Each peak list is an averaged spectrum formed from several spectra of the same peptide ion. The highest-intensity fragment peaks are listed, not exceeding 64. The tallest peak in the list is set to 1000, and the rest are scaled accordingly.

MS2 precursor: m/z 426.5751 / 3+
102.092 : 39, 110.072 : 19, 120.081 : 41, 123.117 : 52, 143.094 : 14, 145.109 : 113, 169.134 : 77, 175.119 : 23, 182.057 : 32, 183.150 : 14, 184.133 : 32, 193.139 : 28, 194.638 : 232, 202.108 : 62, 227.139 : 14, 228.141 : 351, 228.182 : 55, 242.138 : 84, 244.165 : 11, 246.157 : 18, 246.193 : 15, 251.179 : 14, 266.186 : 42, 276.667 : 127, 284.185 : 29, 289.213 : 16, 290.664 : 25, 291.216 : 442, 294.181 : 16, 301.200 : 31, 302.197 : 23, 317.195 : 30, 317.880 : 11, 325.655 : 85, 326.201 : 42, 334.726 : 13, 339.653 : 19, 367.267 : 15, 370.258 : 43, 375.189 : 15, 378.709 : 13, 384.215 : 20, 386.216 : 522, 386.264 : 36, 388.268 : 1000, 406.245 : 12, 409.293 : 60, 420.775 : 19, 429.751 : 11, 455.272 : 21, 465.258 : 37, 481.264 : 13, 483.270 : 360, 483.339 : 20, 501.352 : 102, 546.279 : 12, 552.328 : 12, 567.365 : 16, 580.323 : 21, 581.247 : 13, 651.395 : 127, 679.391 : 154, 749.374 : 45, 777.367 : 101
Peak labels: y1 +K(+144.10) (291.216) | y2 +P (388.268) | y2++ (194.638) | y3 +L (501.352) | y3++ (251.179) | y7++ (481.264) | b1 +(+144.10)-T (246.157) | b2 +A (317.195) | b4 +S(+79.97)P (581.247) | b6 +PV (777.367) | y2-H2O (370.258) | y3-H2O (483.339) | b3-H3PO4 (386.216) | b4-H3PO4 (483.270) | b5-H3PO4 (580.323) | b6-H3PO4 (679.391) | a6 (749.374) | int. PPV (294.181) | intact tag (145.109)
First choice: (+144.10)-TAS(+79.97)PPVLPK(+144.10)
Estimated confidence: confident
Next best: nothing close
Molecular formula: C50[13C]6H97N12[15N]2O17P | Cleavages seen: 6 of 8

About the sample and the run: Organism of origin: Mus musculus. Which fragmentation method? HCD.